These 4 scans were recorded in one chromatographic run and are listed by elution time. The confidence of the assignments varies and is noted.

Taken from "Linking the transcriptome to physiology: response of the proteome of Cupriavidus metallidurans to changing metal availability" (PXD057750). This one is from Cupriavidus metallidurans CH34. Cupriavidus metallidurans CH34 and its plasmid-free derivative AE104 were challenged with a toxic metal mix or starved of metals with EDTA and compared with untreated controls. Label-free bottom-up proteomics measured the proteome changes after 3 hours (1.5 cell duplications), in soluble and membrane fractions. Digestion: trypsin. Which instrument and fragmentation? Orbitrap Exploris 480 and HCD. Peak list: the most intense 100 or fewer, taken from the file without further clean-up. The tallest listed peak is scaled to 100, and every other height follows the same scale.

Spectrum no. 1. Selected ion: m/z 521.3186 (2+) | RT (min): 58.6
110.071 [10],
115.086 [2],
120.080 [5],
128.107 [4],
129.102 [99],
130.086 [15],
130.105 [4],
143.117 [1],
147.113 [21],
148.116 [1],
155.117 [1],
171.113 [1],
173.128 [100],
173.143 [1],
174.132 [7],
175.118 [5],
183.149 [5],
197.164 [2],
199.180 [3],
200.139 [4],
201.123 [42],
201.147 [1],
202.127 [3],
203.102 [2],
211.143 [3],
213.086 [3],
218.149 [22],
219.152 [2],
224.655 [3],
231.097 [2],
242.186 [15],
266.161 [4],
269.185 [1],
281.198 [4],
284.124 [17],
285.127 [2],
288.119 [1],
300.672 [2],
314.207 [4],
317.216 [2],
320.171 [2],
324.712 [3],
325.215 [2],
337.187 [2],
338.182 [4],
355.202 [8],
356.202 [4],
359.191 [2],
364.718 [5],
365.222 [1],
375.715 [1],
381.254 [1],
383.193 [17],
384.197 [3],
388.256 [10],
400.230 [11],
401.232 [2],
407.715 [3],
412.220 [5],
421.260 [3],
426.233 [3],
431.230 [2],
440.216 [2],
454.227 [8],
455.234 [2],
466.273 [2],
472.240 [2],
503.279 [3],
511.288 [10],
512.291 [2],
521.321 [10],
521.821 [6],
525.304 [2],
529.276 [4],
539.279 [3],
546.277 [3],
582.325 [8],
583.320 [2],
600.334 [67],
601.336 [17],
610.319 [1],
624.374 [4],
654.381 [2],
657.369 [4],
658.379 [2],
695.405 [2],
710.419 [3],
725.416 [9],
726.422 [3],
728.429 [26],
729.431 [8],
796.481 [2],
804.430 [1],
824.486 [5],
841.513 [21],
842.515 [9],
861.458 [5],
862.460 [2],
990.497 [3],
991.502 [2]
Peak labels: -
Best match: none found
Several fragments fit a peptide of similar m/z: SLHKPILTVTEGFKEPQR, charge 4, m/z 520.79; its peaks: 175.118 [y1], 201.123 [b2], 338.182 [b3], 400.230 [y3], 529.276 [y4], 657.369 [y5], 861.458 [y7], 990.497 [y8]

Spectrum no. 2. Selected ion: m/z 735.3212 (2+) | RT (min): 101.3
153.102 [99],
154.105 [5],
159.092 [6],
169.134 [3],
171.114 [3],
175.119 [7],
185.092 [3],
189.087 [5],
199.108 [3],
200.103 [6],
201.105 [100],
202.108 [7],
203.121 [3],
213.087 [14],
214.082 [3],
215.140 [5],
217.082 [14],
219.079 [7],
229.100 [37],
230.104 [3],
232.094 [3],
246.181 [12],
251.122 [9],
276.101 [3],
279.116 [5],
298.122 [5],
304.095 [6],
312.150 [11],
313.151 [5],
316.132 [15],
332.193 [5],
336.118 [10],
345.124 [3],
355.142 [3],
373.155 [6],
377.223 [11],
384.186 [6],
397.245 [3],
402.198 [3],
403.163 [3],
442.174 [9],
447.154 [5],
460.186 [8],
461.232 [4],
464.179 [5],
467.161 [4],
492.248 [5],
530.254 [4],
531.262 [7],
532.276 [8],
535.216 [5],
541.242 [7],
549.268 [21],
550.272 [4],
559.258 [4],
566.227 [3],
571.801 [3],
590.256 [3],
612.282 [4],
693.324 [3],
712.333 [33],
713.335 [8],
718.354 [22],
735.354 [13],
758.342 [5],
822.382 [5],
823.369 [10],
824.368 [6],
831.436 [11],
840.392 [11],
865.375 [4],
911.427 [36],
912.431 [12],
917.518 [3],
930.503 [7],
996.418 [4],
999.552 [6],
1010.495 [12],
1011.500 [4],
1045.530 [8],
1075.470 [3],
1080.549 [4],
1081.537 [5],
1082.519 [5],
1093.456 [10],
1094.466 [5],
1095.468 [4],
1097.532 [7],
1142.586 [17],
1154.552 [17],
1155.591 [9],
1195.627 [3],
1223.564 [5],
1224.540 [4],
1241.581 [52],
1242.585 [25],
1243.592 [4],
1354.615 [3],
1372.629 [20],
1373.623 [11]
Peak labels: -
Best match: none found

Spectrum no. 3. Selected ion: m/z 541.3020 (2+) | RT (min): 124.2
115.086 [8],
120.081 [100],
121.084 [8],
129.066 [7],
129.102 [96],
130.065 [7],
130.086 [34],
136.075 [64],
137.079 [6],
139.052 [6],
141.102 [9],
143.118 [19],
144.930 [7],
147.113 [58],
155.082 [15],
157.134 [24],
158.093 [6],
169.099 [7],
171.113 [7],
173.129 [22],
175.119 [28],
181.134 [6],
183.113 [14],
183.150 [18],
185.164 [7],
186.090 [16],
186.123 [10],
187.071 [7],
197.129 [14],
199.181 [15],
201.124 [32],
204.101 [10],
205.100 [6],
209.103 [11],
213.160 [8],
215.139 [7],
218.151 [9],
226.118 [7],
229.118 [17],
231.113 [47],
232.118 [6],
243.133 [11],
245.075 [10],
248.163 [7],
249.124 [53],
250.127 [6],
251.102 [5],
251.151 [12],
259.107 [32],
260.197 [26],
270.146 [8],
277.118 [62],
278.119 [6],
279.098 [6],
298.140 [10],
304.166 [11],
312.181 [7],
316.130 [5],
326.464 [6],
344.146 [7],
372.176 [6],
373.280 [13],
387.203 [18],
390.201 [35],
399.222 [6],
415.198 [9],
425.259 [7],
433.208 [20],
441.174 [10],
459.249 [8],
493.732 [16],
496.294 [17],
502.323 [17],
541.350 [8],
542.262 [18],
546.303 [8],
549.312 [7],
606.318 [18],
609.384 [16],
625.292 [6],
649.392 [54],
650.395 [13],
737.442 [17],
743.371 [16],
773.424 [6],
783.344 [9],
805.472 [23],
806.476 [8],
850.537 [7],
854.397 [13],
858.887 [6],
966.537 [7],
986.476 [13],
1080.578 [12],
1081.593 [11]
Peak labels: 147.113 [y1], 260.197 [y2], 373.280 [y3], 502.323 [y4], 649.392 [y5], 277.118 [b2], 433.208 [b4], 129.102 [y1-H2O], 130.086 [y1-NH3], 259.107 [b2-H2O], 316.130 [b3-H2O], 415.198 [b4-H2O], 249.124 [a2], 1081.593 [p], 304.166 [internal-FGV], 390.201 [internal-FEL], 120.081 [Imm-F], 121.084 [Imm-F 13C], 250.127 [a2 13C], 278.119 [b2 13C], 650.395 [y5 13C]
Best match: EFGVFELIK (high)
Modified residues: none | Elemental formula: C53H80N10O14 | Error: +3.6 ppm

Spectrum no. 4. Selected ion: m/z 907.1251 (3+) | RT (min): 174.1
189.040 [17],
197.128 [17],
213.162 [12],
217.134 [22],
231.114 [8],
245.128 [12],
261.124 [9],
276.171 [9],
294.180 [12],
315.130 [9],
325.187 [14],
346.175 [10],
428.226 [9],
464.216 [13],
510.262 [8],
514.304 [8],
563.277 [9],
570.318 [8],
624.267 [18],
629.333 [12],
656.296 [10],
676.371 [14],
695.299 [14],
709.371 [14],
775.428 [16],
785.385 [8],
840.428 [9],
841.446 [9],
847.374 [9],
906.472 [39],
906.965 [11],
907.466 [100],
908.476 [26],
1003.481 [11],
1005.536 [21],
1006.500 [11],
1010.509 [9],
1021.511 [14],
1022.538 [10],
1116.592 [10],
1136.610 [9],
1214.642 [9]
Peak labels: 464.216 [y4], 563.277 [y5], 676.371 [y6], 775.428 [y7], 1005.536 [y9], 261.124 [y2-NH3], 656.296 [b6-NH3], 1003.481 [b9-NH3], 346.175 [internal-PFT], 695.299 [internal-PFTYDA]
Best match: FNSPVQIYAPFTYDAVMVIVDAMK (low)